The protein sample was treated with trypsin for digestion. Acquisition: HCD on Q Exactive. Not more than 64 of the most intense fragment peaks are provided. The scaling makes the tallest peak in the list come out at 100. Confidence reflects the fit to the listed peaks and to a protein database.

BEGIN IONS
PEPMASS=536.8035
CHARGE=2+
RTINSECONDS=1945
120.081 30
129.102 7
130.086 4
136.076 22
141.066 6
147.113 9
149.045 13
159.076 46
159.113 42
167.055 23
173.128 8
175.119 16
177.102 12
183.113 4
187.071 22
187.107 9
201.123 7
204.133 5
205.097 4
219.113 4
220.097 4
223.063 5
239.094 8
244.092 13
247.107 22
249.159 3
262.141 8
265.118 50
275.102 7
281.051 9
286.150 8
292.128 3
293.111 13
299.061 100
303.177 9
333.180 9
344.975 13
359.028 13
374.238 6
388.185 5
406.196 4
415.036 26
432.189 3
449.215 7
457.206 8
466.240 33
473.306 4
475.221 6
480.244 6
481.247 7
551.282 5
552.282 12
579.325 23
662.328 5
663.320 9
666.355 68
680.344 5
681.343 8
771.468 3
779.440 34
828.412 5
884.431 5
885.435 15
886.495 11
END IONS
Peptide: SVDGIQVGIGK [90%]
Modified residues: none
Elemental formula: C46H81N13O16
Calculated monoisotopic mass: 1071.5924 Da
Explained intensity: 11%
Bonds covered: 6 of 10
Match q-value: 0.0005
Neutral mass: 1071.592 Da
Order not fixed by the main ion series: S1-V2, G4-Q6, G8-I9
Peak annotations: 147.113 [y1 +K] | 204.133 [y2 +G] | 374.238 [y4 +GI] | 473.306 [y5 +V] | 771.468 [y8 +GIQ] | 886.495 [y9 +D] | 187.107 [b2 +SV] | 129.102 [y1-H2O] | 130.086 [y1-NH3] | 159.113 [a2]